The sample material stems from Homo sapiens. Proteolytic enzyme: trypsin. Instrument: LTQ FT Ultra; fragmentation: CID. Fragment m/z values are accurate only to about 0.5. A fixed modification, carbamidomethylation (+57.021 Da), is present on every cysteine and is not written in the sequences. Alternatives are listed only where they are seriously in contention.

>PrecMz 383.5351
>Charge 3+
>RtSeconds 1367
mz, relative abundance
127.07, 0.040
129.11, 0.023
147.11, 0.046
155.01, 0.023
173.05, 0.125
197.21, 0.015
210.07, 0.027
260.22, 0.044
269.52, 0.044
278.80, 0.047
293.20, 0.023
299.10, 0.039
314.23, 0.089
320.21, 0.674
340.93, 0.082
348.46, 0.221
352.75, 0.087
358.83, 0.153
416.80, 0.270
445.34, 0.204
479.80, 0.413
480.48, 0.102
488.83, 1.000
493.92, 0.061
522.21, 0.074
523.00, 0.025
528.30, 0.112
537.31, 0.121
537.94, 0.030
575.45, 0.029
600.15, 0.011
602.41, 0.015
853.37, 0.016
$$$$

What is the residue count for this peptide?
11 amino acid residues.

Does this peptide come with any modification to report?
No, nothing to report.

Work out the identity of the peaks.
129.11 y1-H2O, 147.11 y1, 155.01 b2-H2O, 173.05 b2, 278.80 b6-H2O++, 299.10 b4-H2O, 320.21 y9-H2O+++, 416.80 y7++, 445.34 b9++ or y8++, 479.80 y9-H2O++, 488.83 y9++, 537.31 y10-H2O++, 575.45 y5

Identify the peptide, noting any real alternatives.
GDSGTRDTVLK [99%]

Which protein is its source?
E3 ubiquitin-protein ligase HUWE1 (HUWE1, Q7Z6Z7), residues 3611 to 3621.

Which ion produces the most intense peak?
That's y9++ at m/z 488.83, in other words the last 9 residues (SGTRDTVLK), charge 2+.